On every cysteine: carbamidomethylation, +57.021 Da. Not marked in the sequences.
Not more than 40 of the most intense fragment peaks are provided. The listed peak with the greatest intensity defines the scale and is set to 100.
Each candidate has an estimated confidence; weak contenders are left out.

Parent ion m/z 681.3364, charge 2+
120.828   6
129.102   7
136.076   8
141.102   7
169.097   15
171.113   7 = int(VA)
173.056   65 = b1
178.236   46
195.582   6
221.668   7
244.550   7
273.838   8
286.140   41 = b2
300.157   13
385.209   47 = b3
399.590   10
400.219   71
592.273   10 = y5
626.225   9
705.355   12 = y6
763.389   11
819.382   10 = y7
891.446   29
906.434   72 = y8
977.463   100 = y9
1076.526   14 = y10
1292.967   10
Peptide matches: {"(+43.01)-EIVASNLSDSQR": 0.90}
Theoretical neutral mass: 1360.6583 Da | Error: -0.0 ppm | Intensity explained: 58% | Cleavages seen: 7 of 11 | From protein: Luciferin 4-monooxygenase-like (LOC113493425, A0A7E5VFZ4) | Residues: 489-500 | Organism: Trichoplusia ni | Measured neutral mass: 1360.658 Da | Residues the ladder does not order: S8-R12

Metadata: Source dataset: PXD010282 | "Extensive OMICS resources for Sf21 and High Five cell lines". The study's record names Spodoptera frugiperda and Trichoplusia ni. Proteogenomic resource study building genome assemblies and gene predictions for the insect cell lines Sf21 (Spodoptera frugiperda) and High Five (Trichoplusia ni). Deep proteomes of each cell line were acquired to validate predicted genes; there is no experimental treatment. The sample: strain: High Five; material: cells; extract: tryptic peptides, high pH reversed-phase prefractionated; method: MaxQuant Andromeda peak list, HCD FTMS. The protein sample was treated with trypsin for digestion. Fragment m/z values are singly charged equivalents where a charge could be assigned, and as recorded otherwise.